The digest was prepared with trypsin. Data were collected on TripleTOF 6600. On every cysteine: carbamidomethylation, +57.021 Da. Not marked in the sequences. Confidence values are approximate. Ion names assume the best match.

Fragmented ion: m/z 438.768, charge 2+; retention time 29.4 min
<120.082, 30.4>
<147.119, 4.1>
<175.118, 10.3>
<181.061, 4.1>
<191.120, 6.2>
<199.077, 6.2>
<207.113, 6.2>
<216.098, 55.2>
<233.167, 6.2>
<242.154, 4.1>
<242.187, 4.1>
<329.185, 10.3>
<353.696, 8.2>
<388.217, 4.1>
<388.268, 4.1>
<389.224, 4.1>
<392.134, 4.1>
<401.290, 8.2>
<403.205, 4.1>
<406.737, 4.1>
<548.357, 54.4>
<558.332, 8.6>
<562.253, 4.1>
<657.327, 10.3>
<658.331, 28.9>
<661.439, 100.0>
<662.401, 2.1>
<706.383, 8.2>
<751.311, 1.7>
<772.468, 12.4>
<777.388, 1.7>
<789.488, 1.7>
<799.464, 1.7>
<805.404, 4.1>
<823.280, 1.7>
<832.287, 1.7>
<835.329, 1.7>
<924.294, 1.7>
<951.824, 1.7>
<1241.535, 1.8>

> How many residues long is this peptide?
Length: 7 residues.

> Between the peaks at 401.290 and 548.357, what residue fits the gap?
Subtraction gives 147.067, which matches the residue mass of phenylalanine (F) (147.068).

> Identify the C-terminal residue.
It is arginine (R).

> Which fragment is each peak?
[(175.118, "y_1 +R"), (401.290, "y_3 +IL"), (548.357, "y_4 +F"), (661.439, "y_5 +I"), (789.488, "y_6 +Q"), (216.098, "b_2 +SQ"), (329.185, "b_3 +I"), (772.468, "y_6-NH3"), (120.082, "F immonium")]

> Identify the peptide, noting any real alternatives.
SQIFILR, near certain, 98%

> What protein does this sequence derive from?
Protein HEAT INTOLERANT 4 (LOC101491153, A0A1S2YFF8), residues 186 to 192.